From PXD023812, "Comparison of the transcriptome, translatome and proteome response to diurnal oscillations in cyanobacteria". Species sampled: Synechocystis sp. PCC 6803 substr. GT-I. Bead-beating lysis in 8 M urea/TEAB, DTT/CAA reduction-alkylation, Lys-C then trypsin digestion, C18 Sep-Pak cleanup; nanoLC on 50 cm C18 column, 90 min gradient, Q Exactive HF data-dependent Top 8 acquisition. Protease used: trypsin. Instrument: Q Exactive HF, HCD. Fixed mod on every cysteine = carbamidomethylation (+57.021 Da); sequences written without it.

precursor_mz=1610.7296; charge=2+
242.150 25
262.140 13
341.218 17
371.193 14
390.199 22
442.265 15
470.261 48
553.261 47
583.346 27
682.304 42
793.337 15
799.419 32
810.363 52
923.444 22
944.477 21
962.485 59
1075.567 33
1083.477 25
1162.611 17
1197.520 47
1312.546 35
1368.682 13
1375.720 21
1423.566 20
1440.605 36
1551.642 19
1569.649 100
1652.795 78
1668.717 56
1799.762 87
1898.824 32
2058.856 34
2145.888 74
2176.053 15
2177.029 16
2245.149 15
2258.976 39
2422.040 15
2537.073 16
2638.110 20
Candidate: AGLVEITDYLSCVMVEQDNCIQEYQDK
How sure: almost certain
PTMs: only the fixed ones; Precursor error: +1.1 ppm; Matched intensity: 85%; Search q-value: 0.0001; Protein: Sll1835 protein (sll1835, P73111)
Interpreted peaks:
| m/z | ion |
|---|---|
| 242.15 | b3 |
| 262.14 | y2 |
| 341.22 | b4 |
| 371.19 | internal IQE |
| 390.20 | y3 |
| 442.27 | a5 |
| 470.26 | b5 |
| 553.26 | y4 |
| 583.35 | b6 |
| 682.30 | y5 |
| 793.34 | y6-17 |
| 799.42 | b8 |
| 810.36 | y6 |
| 923.44 | y7 |
| 944.48 | b9-18 |
| 962.49 | b9 |
| 1075.57 | b10 |
| 1083.48 | y8 |
| 1197.52 | y9 |
| 1312.55 | y10 |
| 1440.61 | y11 |
| 1551.64 | y12-18 |
| 1569.65 | y12 |
| 1668.72 | y13 |
| 1799.76 | y14 |
| 1898.82 | y15 |
| 2058.86 | y16 |
| 2145.89 | y17 |
| 2258.98 | y18 |
| 2422.04 | y19 |
| 2537.07 | y20 |
| 2638.11 | y21 |